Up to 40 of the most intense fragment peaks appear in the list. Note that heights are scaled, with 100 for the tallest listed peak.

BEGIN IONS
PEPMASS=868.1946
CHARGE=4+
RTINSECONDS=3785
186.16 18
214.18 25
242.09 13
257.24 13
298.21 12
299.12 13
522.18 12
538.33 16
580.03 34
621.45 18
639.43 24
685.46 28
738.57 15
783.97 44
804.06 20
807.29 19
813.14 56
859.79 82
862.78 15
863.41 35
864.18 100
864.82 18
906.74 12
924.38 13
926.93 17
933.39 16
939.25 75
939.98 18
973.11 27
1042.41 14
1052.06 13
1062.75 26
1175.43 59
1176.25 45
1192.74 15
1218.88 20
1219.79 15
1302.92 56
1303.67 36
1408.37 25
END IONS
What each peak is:
y4	522.18
y6	738.57
y8	924.38
y10++	580.03
y12++	685.46
y16++	926.93
y21++	1175.43
y21+++	783.97
y24++	1302.92
y25+++	906.74
b2	242.09
b3	299.12
b5-NH3	538.33
b6-NH3	639.43
a2 or b4++	214.18
y14++ or y22+++	813.14
y26+++ or b27-H2O+++	939.25
b20-H2O++ or b20-NH3++	1042.41
y22++ or b12	1218.88
Candidate: QLGQQTPLPASPEAAQLDRVPNPHADTDYLAR
Conf.: high, 90%
PTMs: none
Molecular formula: C150H237N45O50
Calculated mass: 3468.7386 Da
Share of listed intensity explained: 48%
Backbone bonds with an ion: 11 of 31
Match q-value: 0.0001
Taxon: Methylorubrum extorquens
Order not fixed by the main ion series: Q1-L2, Q4-P7, P9-S11, P12-Q16, L17-V20, P21-N22, P23-H24, A25-D26, T27-D28, Y29-R32

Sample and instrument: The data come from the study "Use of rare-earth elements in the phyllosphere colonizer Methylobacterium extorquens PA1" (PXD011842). The sample was sourced from Methylorubrum extorquens PA1. Sample conditions: strain: PA1; material: bacterial cells; setting: in planta (Arabidopsis thaliana phyllosphere). Protease used: trypsin. Acquired on Orbitrap Fusion with HCD. MS2 resolution: low (0.5 m/z tolerance).